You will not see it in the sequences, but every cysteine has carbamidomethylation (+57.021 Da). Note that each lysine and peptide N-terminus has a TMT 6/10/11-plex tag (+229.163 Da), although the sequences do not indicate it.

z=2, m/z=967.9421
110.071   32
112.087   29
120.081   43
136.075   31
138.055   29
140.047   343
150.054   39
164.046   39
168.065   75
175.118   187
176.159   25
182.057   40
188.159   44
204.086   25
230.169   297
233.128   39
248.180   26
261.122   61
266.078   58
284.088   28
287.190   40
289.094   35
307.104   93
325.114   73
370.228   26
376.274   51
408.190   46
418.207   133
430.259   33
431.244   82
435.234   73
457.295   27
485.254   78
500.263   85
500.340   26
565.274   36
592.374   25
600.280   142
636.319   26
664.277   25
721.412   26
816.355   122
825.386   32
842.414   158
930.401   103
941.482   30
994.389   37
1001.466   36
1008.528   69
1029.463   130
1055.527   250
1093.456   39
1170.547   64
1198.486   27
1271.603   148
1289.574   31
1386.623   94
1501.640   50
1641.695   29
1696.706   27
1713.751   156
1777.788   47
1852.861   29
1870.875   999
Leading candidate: GM[+15.9949]DDTDNVPYFPYR, high, 99%
PTMs: oxidation on M2
Molecular formula: C83[13C]4H124N19[15N]O28S
Calculated mass: 1933.8719 Da
Mass error: -1.2 ppm
Matched intensity: 46%
Bonds covered: 10 of 13
Order not fixed by the main ion series: P9-F11, P12-Y13
Explained peaks:
* 230.17 = cleaved tag
* 1055.53 = y8
* 175.12 = y1
* 842.41 = y6
* 1271.60 = y10
* 600.28 = b4-CH4SO
* 418.21 = y3-NH3
* 1029.46 = b8-CH4SO
* 816.36 = b6-CH4SO
* 930.40 = b7-CH4SO
* 1386.62 = y11
* 485.25 = b3-CH4SO
* 435.23 = y3
* 1170.55 = y9
* 1501.64 = y12
* 408.19 = internal PYF
* 120.08 = imm. F
* 287.19 = b1
* 1093.46 = b8
* 994.39 = b7
* 565.27 = y4-NH3
* 825.39 = y6-NH3
* 136.08 = imm. Y
* 1289.57 = b10-CH4SO
* 941.48 = y7
* 112.09 = imm. R-NH3
* 370.23 = b2-CH4SO
* 664.28 = b4

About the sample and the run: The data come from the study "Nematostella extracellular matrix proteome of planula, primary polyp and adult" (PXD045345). organism=Nematostella vectensis. The digestion used trypsin. For these measurements the instrument was Q Exactive.